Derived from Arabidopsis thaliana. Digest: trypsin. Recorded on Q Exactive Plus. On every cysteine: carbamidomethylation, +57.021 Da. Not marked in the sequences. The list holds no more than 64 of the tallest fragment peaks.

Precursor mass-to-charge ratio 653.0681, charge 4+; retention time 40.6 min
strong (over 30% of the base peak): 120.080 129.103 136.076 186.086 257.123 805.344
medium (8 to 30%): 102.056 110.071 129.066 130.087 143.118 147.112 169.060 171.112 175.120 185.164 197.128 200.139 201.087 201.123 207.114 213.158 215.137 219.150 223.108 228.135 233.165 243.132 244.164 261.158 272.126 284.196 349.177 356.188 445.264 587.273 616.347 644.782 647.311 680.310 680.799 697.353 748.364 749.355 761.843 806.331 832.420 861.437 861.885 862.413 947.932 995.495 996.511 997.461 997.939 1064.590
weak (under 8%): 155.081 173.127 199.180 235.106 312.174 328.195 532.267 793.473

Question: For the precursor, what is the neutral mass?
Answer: First m/z − 1.00728, then × 4: 2608.243 Da.

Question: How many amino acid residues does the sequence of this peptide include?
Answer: 23 residues in total.

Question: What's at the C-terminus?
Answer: Residue: arginine (R).

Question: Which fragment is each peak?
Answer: 175.120 -> y(1), 445.264 -> y(3), 697.353 -> y(5), 349.177 -> y(5)++, 587.273 -> y(9)++, 644.782 -> y(10)++, 680.310 -> y(11)++, 761.843 -> y(12)++, 805.344 -> y(13)++, 861.885 -> y(14)++, 947.932 -> y(16)++, 997.461 -> y(17)++, 186.086 -> b(2), 257.123 -> b(3), 356.188 -> b(4), 616.347 -> b(6), 169.060 -> b(2)-NH3, 143.118 -> int. AV-CO, 171.112 -> int. AV, 173.127 -> int. IS-CO, 185.164 -> int. VL-CO, 201.123 -> int. IS, 207.114 -> int. YA-CO, 213.158 -> int. VL, 233.165 -> int. LF-CO, 235.106 -> int. YA, 261.158 -> int. LF, 272.126 -> int. VGD, 284.196 -> int. AVL, 110.071 -> immonium H, 120.080 -> immonium F, 136.076 -> immonium Y

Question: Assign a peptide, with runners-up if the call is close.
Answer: GQAVLFVGDISYADTYPDHDNRR (99%)

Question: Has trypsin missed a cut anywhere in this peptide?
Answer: The sequence shows 1: after R22.

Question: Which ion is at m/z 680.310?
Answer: Assignment for m/z 680.310: y(11)++, i.e. the last 11 residues (ADTYPDHDNRR), charge 2+.

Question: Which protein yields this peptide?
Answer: Purple acid phosphatase 10 (PAP10, Q9SIV9), residues 188 to 210 (shared; other genes: 2).